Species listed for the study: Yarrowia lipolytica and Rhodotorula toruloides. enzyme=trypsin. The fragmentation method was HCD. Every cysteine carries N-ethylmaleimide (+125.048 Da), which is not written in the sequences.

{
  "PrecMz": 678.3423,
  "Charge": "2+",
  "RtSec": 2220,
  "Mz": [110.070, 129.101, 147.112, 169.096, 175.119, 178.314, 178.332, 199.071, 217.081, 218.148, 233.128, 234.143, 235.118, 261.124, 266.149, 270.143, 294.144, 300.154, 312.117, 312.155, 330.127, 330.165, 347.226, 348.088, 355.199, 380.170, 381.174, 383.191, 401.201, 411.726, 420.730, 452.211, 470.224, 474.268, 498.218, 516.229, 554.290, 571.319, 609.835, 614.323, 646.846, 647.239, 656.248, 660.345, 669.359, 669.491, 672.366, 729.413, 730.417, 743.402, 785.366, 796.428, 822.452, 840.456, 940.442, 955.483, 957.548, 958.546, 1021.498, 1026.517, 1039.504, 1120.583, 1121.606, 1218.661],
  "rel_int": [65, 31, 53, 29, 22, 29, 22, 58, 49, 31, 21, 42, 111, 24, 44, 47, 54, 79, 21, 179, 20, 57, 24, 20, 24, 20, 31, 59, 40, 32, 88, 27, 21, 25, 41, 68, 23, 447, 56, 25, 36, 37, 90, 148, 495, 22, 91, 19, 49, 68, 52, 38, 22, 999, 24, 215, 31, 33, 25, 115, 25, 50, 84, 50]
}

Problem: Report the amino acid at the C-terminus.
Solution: Arginine, written R.

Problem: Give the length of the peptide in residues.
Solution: 13 amino acid residues.

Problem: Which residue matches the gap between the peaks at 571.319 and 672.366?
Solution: The separation is 101.047, consistent with threonine (T) at residue mass 101.048.

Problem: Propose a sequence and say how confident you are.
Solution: ESLADPATPPTTR
Chance of being right: 0.99

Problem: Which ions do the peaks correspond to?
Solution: int(PA) (169.096), y1+ (175.119), b2-H2O+ (199.071), b2+ (217.081), int(PAT) (270.143), int(LAD) (300.154), b3-H2O+ (312.155), b3+ (330.165), b4-H2O+ (383.191), b4+ (401.201), y8-H2O++ (411.726), y8++ (420.730), y4+ (474.268), b5-H2O+ (498.218), b5+ (516.229), y5-NH3+ (554.290), y5+ (571.319), y6+ (672.366), y7+ (743.402), b8+ (785.366), y8-H2O+ (822.452), y8+ (840.456), y9+ (955.483), y10+ (1026.517)

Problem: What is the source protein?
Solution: Signal recognition particle subunit SRP68 (FGENESH: predicted gene_6.246, A0A0K3CEU5, Rhodotorula toruloides), residues 95 to 107.